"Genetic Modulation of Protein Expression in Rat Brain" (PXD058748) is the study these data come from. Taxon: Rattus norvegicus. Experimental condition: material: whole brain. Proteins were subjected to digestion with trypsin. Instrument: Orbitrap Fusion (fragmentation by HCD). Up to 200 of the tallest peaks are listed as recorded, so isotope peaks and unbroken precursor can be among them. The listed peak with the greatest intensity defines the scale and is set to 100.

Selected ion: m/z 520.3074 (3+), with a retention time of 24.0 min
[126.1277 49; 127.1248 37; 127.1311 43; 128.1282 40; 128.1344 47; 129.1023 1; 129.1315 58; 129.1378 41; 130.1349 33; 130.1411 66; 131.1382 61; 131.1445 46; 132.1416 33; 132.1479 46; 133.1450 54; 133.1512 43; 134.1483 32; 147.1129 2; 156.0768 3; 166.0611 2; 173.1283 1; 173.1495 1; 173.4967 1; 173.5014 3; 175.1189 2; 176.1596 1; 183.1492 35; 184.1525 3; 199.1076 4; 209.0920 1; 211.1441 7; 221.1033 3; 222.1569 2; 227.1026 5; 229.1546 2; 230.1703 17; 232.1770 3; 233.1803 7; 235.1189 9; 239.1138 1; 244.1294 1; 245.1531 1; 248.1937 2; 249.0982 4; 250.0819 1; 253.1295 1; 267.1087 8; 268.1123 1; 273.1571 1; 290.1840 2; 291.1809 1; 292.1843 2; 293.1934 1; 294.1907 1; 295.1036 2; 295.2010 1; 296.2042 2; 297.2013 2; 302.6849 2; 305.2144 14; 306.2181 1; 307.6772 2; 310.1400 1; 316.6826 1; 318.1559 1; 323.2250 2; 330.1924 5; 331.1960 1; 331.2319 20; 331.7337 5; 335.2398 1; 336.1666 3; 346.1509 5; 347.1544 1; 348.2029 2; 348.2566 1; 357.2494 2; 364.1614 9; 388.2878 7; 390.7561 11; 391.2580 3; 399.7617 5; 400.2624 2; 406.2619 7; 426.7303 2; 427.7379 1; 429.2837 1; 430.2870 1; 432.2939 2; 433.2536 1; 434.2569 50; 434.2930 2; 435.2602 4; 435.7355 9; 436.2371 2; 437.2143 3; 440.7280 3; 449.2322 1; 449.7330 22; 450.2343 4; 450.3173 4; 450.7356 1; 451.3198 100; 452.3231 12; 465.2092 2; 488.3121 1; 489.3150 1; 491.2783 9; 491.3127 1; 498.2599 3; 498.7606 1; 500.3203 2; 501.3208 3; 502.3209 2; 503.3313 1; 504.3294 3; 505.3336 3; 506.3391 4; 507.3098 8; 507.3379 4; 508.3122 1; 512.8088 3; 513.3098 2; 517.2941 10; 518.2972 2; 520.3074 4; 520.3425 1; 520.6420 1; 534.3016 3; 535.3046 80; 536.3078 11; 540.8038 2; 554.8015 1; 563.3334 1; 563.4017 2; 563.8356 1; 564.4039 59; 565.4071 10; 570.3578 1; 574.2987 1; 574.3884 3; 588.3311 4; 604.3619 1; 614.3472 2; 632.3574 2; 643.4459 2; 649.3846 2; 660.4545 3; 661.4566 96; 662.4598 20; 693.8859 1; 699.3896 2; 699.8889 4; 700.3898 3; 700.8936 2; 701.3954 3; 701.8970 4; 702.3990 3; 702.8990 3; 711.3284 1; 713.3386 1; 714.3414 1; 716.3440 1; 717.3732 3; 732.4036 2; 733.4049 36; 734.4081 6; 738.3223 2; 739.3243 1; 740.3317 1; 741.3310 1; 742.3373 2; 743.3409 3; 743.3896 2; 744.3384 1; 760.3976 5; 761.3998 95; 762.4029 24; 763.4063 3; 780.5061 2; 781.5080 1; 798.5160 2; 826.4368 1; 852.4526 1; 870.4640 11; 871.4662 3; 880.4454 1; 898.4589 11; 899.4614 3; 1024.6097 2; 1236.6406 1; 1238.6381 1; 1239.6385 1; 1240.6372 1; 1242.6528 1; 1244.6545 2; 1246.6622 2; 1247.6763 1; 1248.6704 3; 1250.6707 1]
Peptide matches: {"[+304.2071]-ETPEHPLK[+304.2071]": "99%"}
Molecular formula: C58[13C]14H117N13[15N]4O20
Monoisotopic mass: 1557.9012 Da
Mass error: -0.5 ppm
Explained intensity: 86%
Bond coverage: 7 of 7
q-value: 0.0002
Taxon: Rattus norvegicus
Neutral mass: 1557.900 Da
Order not shown by the fragments: none
Peaks accounted for: 451.3198: y1, 564.4039: y2, 661.4566: y3, 331.2319: y3²⁺, 798.5160: y4, 399.7617: y4²⁺, 1024.6097: y6, 512.8088: y6²⁺, 563.3334: y7²⁺, 434.2569: b1, 535.3046: b2, 632.3574: b3, 761.3998: b4, 898.4589: b5, 449.7330: b5²⁺, 498.2599: b6²⁺, 554.8015: b7²⁺, 434.2930: y1-NH3, 643.4459: y3-H2O, 780.5061: y4-H2O, 517.2941: b2-H2O, 614.3472: b3-H2O, 743.3896: b4-H2O, 880.4454: b5-H2O, 440.7280: b5-H2O²⁺, 406.2619: a1, 507.3098: a2, 604.3619: a3, 733.4049: a4, 870.4640: a5, 520.3074: prec³⁺, 183.1492: internal-PL-CO, 199.1076: internal-TP, 209.0920: internal-PE-H2O, 211.1441: internal-PL, 227.1026: internal-PE, 235.1189: internal-HP, 239.1138: internal-EH-CO, 249.0982: internal-EH-H2O, 267.1087: internal-EH, 346.1509: internal-PEH-H2O, 348.2029: internal-HPL, 364.1614: internal-PEH, 465.2092: internal-TPEH, 574.2987: internal-PEHPL, 305.2144: intact tag, 126.1277: tag reporter, 127.1248: tag reporter, 127.1311: tag reporter, 128.1282: tag reporter, 128.1344: tag reporter, 129.1315: tag reporter, 129.1378: tag reporter, 130.1349: tag reporter, 130.1411: tag reporter, 131.1382: tag reporter, 131.1445: tag reporter, 132.1416: tag reporter, 132.1479: tag reporter, 133.1450: tag reporter, 133.1512: tag reporter, 134.1483: tag reporter, 184.1525: internal-PL-CO isotope, 268.1123: internal-EH isotope, 306.2181: intact tag isotope, 331.7337: y3²⁺ isotope, 347.1544: internal-PEH-H2O isotope, 400.2624: y4²⁺ isotope, 435.2602: b1 isotope, 450.2343: b5²⁺ isotope, 450.7356: b5²⁺ 2nd isotope, 452.3231: y1 isotope, 498.7606: b6²⁺ isotope, 508.3122: a2 isotope, 513.3098: y6²⁺ isotope, 518.2972: b2-H2O isotope, 520.6420: prec³⁺ isotope, 536.3078: b2 isotope, 563.8356: y7²⁺ isotope, 565.4071: y2 isotope, 662.4598: y3 isotope, 734.4081: a4 isotope, 762.4029: b4 isotope, 763.4063: b4 2nd isotope, 781.5080: y4-H2O isotope, 871.4662: a5 isotope, 899.4614: b5 isotope